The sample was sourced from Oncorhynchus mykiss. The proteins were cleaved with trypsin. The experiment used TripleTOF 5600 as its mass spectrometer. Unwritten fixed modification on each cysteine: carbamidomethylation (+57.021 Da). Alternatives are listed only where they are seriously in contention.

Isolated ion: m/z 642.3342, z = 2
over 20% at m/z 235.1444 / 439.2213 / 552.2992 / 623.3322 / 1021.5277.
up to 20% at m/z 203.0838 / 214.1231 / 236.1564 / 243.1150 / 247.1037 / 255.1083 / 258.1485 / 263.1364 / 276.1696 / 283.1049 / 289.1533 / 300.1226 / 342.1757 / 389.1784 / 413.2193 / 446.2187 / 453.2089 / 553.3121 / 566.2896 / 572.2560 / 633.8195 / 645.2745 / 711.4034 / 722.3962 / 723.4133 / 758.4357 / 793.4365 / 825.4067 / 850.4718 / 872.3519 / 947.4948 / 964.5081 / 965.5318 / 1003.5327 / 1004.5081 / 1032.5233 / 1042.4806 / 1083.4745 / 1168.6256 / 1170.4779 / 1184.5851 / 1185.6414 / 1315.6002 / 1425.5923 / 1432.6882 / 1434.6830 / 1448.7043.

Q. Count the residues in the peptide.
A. 12 residues.

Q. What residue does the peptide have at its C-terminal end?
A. Residue: lysine (K).

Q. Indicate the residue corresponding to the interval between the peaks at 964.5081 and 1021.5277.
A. Here the gap is 57.0196, a match for glycine (G) with its residue mass of 57.0215.

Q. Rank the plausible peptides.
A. VYGNGAVALYEK (99%)

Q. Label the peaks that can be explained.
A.
- y_10, 1021.53
- a_2, 235.14
- y_5, 623.33
- y_3, 439.22
- y_4, 552.30
- y_8, 850.47
- y_6, 722.40
- y_10-NH3, 1004.51
- y_11, 1184.59
- p-NH3 2+, 633.82
- b_2, 263.14
- y_7, 793.44
- y_9, 964.51
- y_9-NH3, 947.49
- y_2-H2O, 258.15
- int. NGAV, 342.18
- y_10-H2O, 1003.53

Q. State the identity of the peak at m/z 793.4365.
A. The identity of the m/z 793.4365 peak is y_7: the last 7 residues (AVALYEK), charge 1+.

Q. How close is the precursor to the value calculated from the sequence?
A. Theoretical m/z 642.3352; mass error -1.5 ppm.

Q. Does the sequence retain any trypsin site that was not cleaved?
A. Count: 0.

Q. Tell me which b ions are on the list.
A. b2.